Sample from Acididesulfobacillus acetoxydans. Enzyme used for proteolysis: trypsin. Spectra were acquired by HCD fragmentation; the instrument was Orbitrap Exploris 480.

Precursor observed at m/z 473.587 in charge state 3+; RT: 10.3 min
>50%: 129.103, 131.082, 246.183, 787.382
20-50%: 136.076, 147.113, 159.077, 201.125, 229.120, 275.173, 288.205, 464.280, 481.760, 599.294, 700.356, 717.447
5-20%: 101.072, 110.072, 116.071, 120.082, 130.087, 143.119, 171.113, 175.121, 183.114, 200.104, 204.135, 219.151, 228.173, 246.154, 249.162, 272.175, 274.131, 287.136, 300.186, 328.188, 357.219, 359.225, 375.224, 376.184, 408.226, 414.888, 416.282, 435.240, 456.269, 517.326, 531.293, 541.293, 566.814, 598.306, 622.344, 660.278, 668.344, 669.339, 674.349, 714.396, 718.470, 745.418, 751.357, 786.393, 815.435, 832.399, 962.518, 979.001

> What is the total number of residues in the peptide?
14 residues long.

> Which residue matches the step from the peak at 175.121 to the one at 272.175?
With a residue mass of 97.053, proline (P) matches the gap of 97.054.

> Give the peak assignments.
175.121 y1 +R | 272.175 y2 +P | 300.186 y6 2+ | 714.396 y7 +D | 815.435 y8 +T | 408.226 y8 2+ | 962.518 y9 +F | 481.760 y9 2+ | 531.293 y10 2+ +V | 566.814 y11 2+ +A | 159.077 b2 +TG | 287.136 b3 +Q | 131.082 a2 | 200.104 int(AGA) | 101.072 Imm-Q | 120.082 Imm-F

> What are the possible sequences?
TGQAVFTDAGAKPR - secure, 99%

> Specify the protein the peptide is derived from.
HAMP domain protein (DEACI_2868, A0A8S0Y3L6), residues 357 to 370.

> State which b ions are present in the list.
b2 and b3.

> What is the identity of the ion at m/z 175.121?
Identity of m/z 175.121: y1 - the last residue (R), charge 1+.

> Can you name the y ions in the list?
y1, y2, y6, y7, y8, y9, y10 and y11.